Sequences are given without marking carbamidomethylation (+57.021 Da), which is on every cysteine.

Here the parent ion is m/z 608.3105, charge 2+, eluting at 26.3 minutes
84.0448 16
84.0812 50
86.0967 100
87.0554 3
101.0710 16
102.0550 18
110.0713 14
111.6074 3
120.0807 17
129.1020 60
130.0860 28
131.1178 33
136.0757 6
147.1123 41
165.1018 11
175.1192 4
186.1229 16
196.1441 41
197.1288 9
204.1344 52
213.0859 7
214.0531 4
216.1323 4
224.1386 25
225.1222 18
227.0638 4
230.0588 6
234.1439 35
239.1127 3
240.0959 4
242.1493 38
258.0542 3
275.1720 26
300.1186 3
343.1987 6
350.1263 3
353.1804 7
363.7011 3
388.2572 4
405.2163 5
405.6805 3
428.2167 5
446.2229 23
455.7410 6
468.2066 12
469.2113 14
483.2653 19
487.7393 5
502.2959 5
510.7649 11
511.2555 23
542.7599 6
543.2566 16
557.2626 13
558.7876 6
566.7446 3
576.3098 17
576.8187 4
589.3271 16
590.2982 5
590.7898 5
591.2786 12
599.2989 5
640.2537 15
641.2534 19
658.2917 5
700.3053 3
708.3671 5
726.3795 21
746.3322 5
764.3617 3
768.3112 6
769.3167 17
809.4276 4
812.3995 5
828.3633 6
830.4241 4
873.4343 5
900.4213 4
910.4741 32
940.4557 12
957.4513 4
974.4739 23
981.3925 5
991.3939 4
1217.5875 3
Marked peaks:
mz,ion
86.0967,imm. L/I
129.1020,y1-H2O
204.1344,y2
84.0812,imm. K-NH3
147.1123,y1
242.1493,b2
910.4741,y9-CH4SO
130.0860,y1-NH3
275.1720,y3
224.1386,b2-H2O
974.4739,y9
726.3795,y7
225.1222,b2-NH3
576.3098,precursor-CH4SO++
589.3271,y6
84.0448,imm. Q-NH3
186.1229,y2-H2O
101.0710,imm. Q
543.2566,y10-NH3++
110.0713,imm. H
343.1987,b3
828.3633,b7
455.7410,y9-CH4SO++
542.7599,y10-H2O++
599.2989,precursor-H2O++
873.4343,y8
487.7393,y9++
502.2959,y5
708.3671,y7-H2O
428.2167,y8-H2O++
957.4513,y9-NH3
809.4276,y8-CH4SO
388.2572,y4
405.6805,b7-H2O++
363.7011,y7++
87.0554,imm. N
Plausible peptides: {"IQTM(ox)HSNLAGK": 0.99}
Mass error: -1.1 ppm | Matched intensity: 59% | Backbone bonds with an ion: 9 of 10 | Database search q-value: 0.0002 | Organism: Mus musculus | Peptide ends: one end was not made by the enzyme | Residues the ladder does not order: I1-Q2

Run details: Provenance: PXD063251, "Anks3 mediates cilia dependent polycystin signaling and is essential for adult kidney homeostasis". Sample from Mus musculus. Anti-Anks3 immunoprecipitation with Protein G magnetic beads; SDS-PAGE, 75 kDa band excised, in-gel reduction, alkylation and trypsin digestion; nanoACQUITY C18 nanoLC, Orbitrap HCD MS/MS, label-free quantitation, triplicate injections. Recorded for this sample: strain: Pkd1 flox/flox; Pax8rtTA; TetOCre; material: primary kidney cell culture; extract: anti-Anks3 immunoprecipitate, 75 kDa gel band. Proteolysis was carried out with trypsin. The instrument in this experiment was Q Exactive Plus.